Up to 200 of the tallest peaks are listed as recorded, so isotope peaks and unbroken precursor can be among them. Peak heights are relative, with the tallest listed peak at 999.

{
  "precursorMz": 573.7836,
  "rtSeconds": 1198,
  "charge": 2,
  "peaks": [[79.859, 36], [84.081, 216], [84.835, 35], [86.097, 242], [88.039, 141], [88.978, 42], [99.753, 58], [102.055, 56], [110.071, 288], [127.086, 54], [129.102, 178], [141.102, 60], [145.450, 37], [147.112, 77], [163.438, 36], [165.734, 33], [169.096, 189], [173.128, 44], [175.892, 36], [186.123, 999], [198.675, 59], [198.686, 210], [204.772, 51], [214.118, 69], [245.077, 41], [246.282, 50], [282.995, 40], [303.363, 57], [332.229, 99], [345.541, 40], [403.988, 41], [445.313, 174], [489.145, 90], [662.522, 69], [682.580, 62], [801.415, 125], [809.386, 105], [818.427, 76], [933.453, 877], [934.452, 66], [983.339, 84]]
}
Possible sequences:
* NVDEEDIGKK, probability 0.99
PTMs: none
Elemental formula: C47H79N13O20
Precursor mass error: -3.3 ppm
Intensity explained: 64%
Bond coverage: 5 of 9
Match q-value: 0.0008
Protein's organism: Schistosoma mansoni
Neutral mass: 1145.553 Da
Order taken from the database: N1-V2, E4-D6, G8-K9
Peak annotations: 186.123 -> a(2), 933.453 -> y(8), 86.097 -> Imm-L/I, 84.081 -> Imm-K-NH3, 129.102 -> y(1)-H2O, 445.313 -> y(4), 88.039 -> Imm-D, 332.229 -> y(3), 489.145 -> int(DEED), 147.112 -> y(1), 818.427 -> y(7), 214.118 -> b(2), 934.452 -> y(8) M+1, 102.055 -> Imm-E, 245.077 -> int(DE)

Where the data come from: Taxonomy: Schistosoma mansoni. The sample: material: esophageal fragment of adult worm; time: adult, 45 days after mouse infection. Protein digestion was performed with trypsin. Data were collected on Q Exactive HF.